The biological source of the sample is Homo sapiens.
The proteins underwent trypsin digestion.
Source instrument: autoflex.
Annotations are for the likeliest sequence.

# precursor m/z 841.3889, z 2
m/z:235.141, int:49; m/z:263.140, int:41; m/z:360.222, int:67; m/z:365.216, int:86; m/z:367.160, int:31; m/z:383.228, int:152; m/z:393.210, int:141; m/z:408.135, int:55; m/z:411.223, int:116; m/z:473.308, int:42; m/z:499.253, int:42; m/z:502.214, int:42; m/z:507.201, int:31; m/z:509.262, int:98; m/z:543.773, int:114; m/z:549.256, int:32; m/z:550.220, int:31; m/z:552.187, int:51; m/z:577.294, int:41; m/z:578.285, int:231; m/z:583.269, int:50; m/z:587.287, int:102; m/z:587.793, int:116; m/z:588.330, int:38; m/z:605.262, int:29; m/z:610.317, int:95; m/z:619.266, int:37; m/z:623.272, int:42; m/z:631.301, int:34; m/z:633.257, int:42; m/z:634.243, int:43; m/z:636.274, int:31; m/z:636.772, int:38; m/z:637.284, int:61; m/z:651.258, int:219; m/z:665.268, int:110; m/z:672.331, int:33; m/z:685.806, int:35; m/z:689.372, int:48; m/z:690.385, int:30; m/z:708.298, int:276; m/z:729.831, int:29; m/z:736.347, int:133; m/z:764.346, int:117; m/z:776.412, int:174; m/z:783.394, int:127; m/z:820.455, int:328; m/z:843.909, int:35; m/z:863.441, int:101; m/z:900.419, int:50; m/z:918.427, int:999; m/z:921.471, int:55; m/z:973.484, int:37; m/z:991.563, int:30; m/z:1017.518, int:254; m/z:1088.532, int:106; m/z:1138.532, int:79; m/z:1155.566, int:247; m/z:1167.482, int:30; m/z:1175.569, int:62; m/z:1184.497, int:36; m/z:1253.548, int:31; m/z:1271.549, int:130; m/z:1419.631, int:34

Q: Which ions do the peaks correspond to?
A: {"360.222": "y3", "473.308": "y4", "588.330": "y5", "689.372": "y6", "776.412": "y7", "863.441": "y8", "1017.518": "y10", "509.262": "y10^2", "1184.497": "y11", "1271.549": "y12", "636.274": "y12^2", "685.806": "y13^2", "411.223": "b4", "1167.482": "y11-NH3", "543.773": "y11-H3PO4^2", "1253.548": "y12-H2O", "587.287": "y12-H3PO4^2", "393.210": "b4-H2O", "383.228": "a4", "587.793": "y12-H3PO4^2+i", "636.772": "y12^2+i"}

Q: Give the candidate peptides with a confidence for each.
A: (-17.03)-QISVSS(+79.97)PGSSTDINVK [near certain]

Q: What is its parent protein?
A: Hepatocyte nuclear factor 4-gamma (HNF4G, Q14541), residues 116 to 131.

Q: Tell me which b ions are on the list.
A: b4.

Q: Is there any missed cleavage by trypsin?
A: No site was missed.